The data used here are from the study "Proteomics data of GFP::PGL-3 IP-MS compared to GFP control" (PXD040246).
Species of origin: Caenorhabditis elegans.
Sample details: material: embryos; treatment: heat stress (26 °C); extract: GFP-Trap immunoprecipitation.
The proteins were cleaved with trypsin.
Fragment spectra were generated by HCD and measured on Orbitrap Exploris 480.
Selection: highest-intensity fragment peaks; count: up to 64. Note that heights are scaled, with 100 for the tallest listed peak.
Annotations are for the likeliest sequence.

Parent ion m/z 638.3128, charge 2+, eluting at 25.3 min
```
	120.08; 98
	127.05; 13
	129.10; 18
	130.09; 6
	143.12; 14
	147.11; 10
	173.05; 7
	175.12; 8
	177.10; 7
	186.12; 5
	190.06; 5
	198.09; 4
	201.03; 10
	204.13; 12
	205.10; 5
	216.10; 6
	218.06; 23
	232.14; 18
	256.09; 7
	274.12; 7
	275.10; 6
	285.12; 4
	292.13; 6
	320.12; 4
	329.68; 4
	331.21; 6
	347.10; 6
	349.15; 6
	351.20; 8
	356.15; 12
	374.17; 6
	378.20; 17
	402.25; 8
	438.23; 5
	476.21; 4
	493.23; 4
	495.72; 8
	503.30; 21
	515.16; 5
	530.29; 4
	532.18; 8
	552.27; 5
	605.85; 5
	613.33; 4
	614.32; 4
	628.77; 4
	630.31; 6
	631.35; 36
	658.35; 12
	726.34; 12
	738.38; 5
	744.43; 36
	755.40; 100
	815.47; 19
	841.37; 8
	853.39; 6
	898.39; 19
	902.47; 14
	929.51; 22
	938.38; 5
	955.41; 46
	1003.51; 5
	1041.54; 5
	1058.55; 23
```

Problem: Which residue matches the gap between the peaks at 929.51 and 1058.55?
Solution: The match is glutamate (E): gap 129.04, residue mass 129.04.

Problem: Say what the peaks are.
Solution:
175.12	y1
232.14	y2
331.21	y3
402.25	y4
503.30	y5
631.35	y6
744.43	y7
815.47	y8
929.51	y9
1058.55	y10
218.06	b2
347.10	b3
532.18	b5
614.32	y6-NH3
1041.54	y10-NH3
515.16	b5-NH3
190.06	a2

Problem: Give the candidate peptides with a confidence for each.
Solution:
#1 GC(cam)ENALQTAVGR (90%)

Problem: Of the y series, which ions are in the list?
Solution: y1, y2, y3, y4, y5, y6, y7, y8, y9 and y10.